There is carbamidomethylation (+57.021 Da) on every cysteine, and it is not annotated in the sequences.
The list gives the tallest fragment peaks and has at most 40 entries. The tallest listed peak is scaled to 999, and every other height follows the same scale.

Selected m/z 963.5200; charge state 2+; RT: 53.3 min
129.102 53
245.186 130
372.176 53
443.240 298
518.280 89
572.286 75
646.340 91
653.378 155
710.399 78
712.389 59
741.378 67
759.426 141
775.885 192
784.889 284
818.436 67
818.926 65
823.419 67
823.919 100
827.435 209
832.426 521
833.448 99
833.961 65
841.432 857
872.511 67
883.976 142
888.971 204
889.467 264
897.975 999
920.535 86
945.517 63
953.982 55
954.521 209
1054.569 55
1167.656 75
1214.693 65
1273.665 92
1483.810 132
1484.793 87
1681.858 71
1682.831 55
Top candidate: KQWPLGPLGSSSQDSILI
Certainty: probable, 90%
PTMs: none | Bonds covered: 8 of 17 | Residues the ladder does not order: K1-W3, P4-L5, P7-L8, G9-D14
Identified fragments:
  245.186 y2
  443.240 b3
  653.378 b5
  710.399 b6
  741.378 b14++
  775.885 b15-H2O++
  784.889 b15++
  832.426 b16-H2O++
  841.432 b16++
  888.971 b17-H2O++
  889.467 b17-NH3++
  897.975 b17++
  920.535 b8
  954.521 parent-H2O++
  1273.665 y13
  1483.810 y15
  1681.858 b16

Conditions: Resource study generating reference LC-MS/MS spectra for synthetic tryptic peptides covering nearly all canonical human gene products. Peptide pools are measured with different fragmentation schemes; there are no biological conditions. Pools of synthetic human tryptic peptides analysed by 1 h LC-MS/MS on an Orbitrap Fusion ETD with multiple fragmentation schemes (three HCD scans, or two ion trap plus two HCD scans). The sample: run type: standard. Fragmentation type: HCD. The sample consists of synthetic peptides.